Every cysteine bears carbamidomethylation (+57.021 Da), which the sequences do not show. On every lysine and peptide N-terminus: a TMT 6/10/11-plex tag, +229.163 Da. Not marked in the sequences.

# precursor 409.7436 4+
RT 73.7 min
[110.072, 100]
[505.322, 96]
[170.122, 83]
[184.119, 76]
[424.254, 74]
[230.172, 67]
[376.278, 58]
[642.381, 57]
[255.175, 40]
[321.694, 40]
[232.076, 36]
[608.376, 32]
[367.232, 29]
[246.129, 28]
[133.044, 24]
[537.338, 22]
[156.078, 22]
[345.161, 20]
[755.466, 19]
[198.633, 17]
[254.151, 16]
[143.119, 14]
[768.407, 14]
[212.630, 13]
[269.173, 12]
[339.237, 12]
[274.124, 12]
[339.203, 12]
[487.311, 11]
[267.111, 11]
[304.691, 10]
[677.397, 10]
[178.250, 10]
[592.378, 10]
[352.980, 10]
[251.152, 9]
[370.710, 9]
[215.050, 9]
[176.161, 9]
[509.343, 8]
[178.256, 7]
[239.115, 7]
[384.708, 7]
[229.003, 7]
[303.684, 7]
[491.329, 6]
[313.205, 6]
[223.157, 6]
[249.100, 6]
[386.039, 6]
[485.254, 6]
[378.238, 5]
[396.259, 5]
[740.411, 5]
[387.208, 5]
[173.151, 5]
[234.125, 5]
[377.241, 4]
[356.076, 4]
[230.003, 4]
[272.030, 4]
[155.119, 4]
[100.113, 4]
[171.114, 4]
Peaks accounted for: y1 (376.278), y2 (505.322), y3 (642.381), y3++ (321.694), y4 (755.466), y4++ (378.238), b1 (367.232), b1++ (184.119), b2 (424.254), b2++ (212.630), b3 (537.338), b3++ (269.173), b4 (608.376), b4++ (304.691), b5 (768.407), b5++ (384.708), y2-H2O (487.311), a1 (339.237), a2 (396.259), a3 (509.343), a5 (740.411), internal-GL-CO (143.119), internal-GL (171.114), internal-LH-CO (223.157), internal-AC (232.076), internal-HE-CO (239.115), internal-CL-CO (246.129), internal-HE-H2O (249.100), internal-LH (251.152), internal-HE (267.111), internal-CL (274.124), internal-LAC (345.161), internal-CLL (387.208), immonium H (110.072), immonium C(cam) (133.044), tag ion (230.172)
ID: HGLACLLHEK
Conf.: 99%
Elemental formula: C67[13C]8H124N18[15N]2O18S; Theoretical neutral mass: 1634.9332 Da; Precursor error: +7.4 ppm; Matched intensity: 74%; Bonds covered: 9 of 9; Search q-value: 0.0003; Source protein: Glutamine synthetase catalytic region (Dhaf_1327, B8G265); Taxon: Desulfitobacterium hafniense; Order taken from the database: none

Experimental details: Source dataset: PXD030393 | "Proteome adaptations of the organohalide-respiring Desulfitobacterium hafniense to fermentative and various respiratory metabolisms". The sample was prepared from Desulfitobacterium hafniense DCB-2. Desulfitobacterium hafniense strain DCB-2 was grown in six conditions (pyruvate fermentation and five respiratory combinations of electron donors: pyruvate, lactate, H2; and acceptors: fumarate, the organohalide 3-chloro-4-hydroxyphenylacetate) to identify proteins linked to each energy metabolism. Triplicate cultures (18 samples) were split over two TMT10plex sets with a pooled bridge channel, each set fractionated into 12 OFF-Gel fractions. Experimental condition: strain: DCB-2; material: cells; extract: OFF-Gel peptide fraction; fraction: 10. The protease used was trypsin. Measured on Orbitrap Fusion Lumos (HCD).